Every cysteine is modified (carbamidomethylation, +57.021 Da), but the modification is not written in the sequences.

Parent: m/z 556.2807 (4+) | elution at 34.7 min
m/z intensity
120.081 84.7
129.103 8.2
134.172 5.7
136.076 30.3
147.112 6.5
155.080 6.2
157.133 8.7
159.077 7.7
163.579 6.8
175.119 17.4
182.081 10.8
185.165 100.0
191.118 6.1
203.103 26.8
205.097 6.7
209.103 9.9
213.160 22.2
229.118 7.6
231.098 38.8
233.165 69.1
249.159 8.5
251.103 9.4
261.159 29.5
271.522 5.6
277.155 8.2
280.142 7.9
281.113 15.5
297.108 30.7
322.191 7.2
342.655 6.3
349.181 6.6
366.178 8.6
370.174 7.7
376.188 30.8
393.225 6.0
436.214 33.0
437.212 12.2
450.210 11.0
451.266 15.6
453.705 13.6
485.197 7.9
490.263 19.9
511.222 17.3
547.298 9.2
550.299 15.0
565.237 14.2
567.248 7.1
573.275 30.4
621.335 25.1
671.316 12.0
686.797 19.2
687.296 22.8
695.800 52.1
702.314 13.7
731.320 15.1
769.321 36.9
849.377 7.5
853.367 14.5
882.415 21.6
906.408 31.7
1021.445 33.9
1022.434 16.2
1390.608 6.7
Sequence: VILDLHAAPGSQNGFEHSSSR
Estimated confidence: 90%
Modified residues: none
Calculated mass: 2221.0876 Da
Mass error: +2.7 ppm
Bond coverage: 8 of 20
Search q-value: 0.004
Order taken from the database: V1-I2, L3-N13
Assignments:
ion	m/z
y1 +R	175.119
y3 +SS	349.181
y4 +S	436.214
y5 +H	573.275
y6 +E	702.314
y7 +F	849.377
y8 +G	906.408
y8++	453.705
b2 +VI	213.160
y6-H2O++	342.655
y13-NH3++	686.797
y17-H2O++	882.415
a2	185.165
int HAA	280.142
int DLH	366.178
int PGSQ	370.174
int LHAA	393.225
int DLHA	437.212
F immonium	120.081
y13-NH3++ 13C	687.296

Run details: The sample is from Olea europaea subsp. europaea. Sample conditions: strain: cultivar Galega vulgar, embryogenic line; material: conditioned culture medium (secretome). The digest was prepared with trypsin. These spectra were measured on Orbitrap Exploris 240.